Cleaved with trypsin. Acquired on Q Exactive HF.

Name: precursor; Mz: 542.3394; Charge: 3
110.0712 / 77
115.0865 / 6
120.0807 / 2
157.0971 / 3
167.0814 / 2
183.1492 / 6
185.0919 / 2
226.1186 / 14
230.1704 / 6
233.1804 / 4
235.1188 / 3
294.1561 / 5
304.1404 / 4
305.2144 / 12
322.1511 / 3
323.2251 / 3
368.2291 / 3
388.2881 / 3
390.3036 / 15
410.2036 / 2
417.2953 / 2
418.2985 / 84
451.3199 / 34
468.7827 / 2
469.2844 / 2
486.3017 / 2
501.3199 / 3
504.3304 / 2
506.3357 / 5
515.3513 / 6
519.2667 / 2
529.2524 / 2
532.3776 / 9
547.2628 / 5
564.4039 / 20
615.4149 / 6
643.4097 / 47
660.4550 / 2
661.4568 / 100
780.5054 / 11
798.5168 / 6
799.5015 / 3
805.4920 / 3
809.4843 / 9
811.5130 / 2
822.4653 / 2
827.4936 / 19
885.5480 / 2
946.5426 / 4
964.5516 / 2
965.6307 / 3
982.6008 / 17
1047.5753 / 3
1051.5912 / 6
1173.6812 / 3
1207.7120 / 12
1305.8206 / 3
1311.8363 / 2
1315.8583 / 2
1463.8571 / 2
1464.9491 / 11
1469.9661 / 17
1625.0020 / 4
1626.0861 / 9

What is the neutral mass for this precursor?
Result 1623.996 Da; calc: (m/z − 1.00728) × 3.

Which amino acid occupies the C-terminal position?
K (lysine).

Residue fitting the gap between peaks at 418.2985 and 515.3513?
The spacing comes out at 97.0528. That corresponds to proline (P), residue mass 97.0528.

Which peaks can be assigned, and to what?
- y3, 661.46
- b1, 418.30
- immonium H, 110.07
- b3, 643.41
- y1, 451.32
- y2, 564.40
- b5, 827.49
- y6, 982.60
- a1, 390.30
- int PQ, 226.12
- y8, 1207.71
- intact tag, 305.21
- y4-H2O, 780.51
- b5-H2O, 809.48
- a3, 615.41
- b2, 515.35
- y4, 798.52
- int PQPSH, 547.26
- b6-H2O, 946.54
- p, 1625.00
- int PSH-H2O, 304.14
- a5, 799.50
- int HP, 235.12
- int PSH, 322.15
- int PS-CO, 157.10
- b6, 964.55
- int PS, 185.09
- int PQPS, 410.20
- int PS-H2O, 167.08
- y5, 885.55

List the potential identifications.
[TMTpro]-IPQPSHPLK[TMTpro] (99%)

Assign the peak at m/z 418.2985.
The peak at m/z 418.2985 belongs to b1, i.e. the first residue (I), charge 1+.

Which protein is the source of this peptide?
Dishevelled associated activator of morphogenesis 2 (Daam2, A0A0G2K988), residues 598 to 606.

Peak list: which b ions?
b1, b2, b3, b5 and b6.